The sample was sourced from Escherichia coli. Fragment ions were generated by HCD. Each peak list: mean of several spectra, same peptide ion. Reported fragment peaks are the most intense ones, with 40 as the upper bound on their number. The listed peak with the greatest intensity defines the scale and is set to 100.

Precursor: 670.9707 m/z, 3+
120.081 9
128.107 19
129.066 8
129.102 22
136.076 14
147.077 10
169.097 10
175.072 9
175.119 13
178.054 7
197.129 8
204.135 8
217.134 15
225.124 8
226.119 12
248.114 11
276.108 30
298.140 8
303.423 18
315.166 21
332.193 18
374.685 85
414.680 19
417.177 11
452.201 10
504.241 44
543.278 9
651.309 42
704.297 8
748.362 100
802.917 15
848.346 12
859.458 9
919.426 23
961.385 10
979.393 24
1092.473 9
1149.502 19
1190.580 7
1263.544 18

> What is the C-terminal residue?
Residue: lysine (K).

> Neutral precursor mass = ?
The value is 2009.890 Da, the product of (m/z − 1.00728) and 3.

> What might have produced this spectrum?
SSTQYHGSMLGNPFGDQGK [0.99]

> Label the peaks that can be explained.
mz,ion
120.08,imm. F
129.10,y1-H2O
136.08,imm. Y
147.08,a2
175.07,b2
204.14,y2
315.17,y3-NH3
332.19,y3
374.69,y7²⁺
417.18,int PFGD
504.24,y5
651.31,y6
704.30,b6
748.36,y7
848.35,b8
919.43,y9
961.39,b9-H2O
979.39,b9
1092.47,b10
1149.50,b11
1263.54,b12